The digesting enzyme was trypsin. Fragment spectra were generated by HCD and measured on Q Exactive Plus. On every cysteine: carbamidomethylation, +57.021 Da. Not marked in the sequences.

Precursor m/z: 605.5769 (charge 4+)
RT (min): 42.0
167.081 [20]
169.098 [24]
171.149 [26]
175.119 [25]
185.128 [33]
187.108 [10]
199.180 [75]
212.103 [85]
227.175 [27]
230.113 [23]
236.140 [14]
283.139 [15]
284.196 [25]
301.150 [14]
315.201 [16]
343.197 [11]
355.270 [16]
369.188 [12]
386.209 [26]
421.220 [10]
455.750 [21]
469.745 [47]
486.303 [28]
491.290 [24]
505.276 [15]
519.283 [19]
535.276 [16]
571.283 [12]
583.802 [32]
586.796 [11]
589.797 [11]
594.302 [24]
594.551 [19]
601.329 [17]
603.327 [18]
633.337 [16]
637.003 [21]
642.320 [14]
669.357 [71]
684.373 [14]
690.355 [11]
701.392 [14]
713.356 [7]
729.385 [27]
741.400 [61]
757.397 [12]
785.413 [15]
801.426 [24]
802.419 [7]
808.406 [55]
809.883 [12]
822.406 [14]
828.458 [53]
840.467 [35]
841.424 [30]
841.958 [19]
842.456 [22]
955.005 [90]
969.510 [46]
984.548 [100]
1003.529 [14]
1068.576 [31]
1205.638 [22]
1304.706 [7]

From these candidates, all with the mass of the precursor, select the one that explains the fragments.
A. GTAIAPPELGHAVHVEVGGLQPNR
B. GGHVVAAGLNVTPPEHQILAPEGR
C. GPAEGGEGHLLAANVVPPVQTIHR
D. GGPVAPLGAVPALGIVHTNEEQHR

A, namely GTAIAPPELGHAVHVEVGGLQPNR.

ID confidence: 99%
Peak identities: 955.005: y18++ | 212.103: b3-H2O | 669.357: y19+++ | 741.400: y7 | 969.510: y9 | 840.467: y8 | 1068.576: y10 | 386.209: y3 | 175.119: y1 | 230.113: b3 | 1205.638: y11 | 842.456: y16++ iso1 | 637.003: y18+++ | 841.958: y16++ | 603.327: y11++ | 315.201: a4 | 785.413: y15++ | 1003.529: y19++ | 684.373: y6 | 369.188: y3-NH3 | 343.197: b4 | 1304.706: y12